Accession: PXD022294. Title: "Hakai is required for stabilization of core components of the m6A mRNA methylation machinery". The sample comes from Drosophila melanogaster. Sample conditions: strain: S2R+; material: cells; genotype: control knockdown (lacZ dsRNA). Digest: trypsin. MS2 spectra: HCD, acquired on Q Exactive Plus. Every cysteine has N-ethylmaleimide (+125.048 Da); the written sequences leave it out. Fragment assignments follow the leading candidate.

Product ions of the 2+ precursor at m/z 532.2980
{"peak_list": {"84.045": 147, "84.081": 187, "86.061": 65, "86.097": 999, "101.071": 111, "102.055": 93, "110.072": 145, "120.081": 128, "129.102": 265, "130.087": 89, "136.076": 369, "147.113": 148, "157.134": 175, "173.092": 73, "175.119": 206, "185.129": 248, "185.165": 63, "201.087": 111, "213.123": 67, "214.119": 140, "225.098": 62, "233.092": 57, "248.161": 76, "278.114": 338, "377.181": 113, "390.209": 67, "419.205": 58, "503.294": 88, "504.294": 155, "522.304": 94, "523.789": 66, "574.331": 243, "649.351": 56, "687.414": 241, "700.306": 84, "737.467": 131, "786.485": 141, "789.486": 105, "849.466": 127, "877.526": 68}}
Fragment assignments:
immonium Q-17 84.045
immonium L/I 86.097
immonium Q 101.071
immonium Y 136.076
int. LA-28 157.134
y(1) 175.119
int. LA 185.129
int. NV 214.119
b(2) 278.114
b(3) 377.181
y(3) 390.209
y(4) 503.294
precursor-17(2+) 523.789
y(5) 574.331
y(6) 687.414
y(7) 786.485
Candidate: YNVLAISQR, 99%
Modified residues: none | Calculated monoisotopic mass: 1062.5822 Da | Error: -0.7 ppm | Share of listed intensity explained: 60% | Bond coverage: 6 of 8 | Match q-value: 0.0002 | Protein match: non-specific serine/threonine protein kinase (Vps15, Q9VHH2) | Residues: 931-939 | Taxon: Drosophila melanogaster | Measured neutral mass: 1062.581 Da | Order not shown by the fragments: Y1-N2, S7-Q8